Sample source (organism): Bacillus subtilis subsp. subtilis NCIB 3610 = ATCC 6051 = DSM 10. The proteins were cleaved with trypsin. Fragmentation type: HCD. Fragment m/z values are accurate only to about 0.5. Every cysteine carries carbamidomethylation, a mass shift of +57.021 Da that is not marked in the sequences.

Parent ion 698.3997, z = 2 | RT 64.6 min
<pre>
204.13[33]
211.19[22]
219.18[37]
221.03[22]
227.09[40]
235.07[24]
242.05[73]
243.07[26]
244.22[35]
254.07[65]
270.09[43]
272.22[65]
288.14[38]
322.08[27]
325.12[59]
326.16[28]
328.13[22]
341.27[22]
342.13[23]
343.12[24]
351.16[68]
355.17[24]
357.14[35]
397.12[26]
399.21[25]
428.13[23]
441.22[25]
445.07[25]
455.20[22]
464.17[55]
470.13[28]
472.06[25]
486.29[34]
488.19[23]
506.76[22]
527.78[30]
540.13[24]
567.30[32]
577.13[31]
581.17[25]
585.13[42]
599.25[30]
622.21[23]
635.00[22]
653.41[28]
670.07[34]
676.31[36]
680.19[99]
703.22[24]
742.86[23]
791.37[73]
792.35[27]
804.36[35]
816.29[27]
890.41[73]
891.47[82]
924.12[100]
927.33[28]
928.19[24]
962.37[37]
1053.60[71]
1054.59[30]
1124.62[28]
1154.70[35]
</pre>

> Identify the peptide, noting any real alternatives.
ALSAYVDVLLFGK [high]

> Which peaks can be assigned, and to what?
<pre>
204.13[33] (y2)
211.19[22] (unknown)
219.18[37] (unknown)
221.03[22] (unknown)
227.09[40] (unknown)
235.07[24] (unknown)
242.05[73] (unknown)
243.07[26] (unknown)
244.22[35] (a3)
254.07[65] (b3-H2O)
270.09[43] (unknown)
272.22[65] (b3)
288.14[38] (unknown)
322.08[27] (unknown)
325.12[59] (b4-H2O)
326.16[28] (unknown)
328.13[22] (unknown)
341.27[22] (unknown)
342.13[23] (unknown)
343.12[24] (b4)
351.16[68] (y3)
355.17[24] (unknown)
357.14[35] (unknown)
397.12[26] (unknown)
399.21[25] (unknown)
428.13[23] (unknown)
441.22[25] (unknown)
445.07[25] (unknown)
455.20[22] (unknown)
464.17[55] (y4)
470.13[28] (unknown)
472.06[25] (unknown)
486.29[34] (unknown)
488.19[23] (b5-H2O)
506.76[22] (unknown)
527.78[30] (unknown)
540.13[24] (unknown)
567.30[32] (unknown)
577.13[31] (unknown)
581.17[25] (unknown)
585.13[42] (unknown)
599.25[30] (unknown)
622.21[23] (unknown)
635.00[22] (unknown)
653.41[28] (unknown)
670.07[34] (unknown)
676.31[36] (y6)
680.19[99] (unknown)
703.22[24] (unknown)
742.86[23] (unknown)
791.37[73] (y7)
792.35[27] (y7 13C)
804.36[35] (unknown)
816.29[27] (unknown)
890.41[73] (y8)
891.47[82] (unknown)
924.12[100] (unknown)
927.33[28] (unknown)
928.19[24] (unknown)
962.37[37] (unknown)
1053.60[71] (y9)
1054.59[30] (y9 13C)
1124.62[28] (y10)
1154.70[35] (unknown)
</pre>

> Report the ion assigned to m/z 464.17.
m/z 464.17 is identified as y4, representing the last 4 residues (LFGK), charge 1+.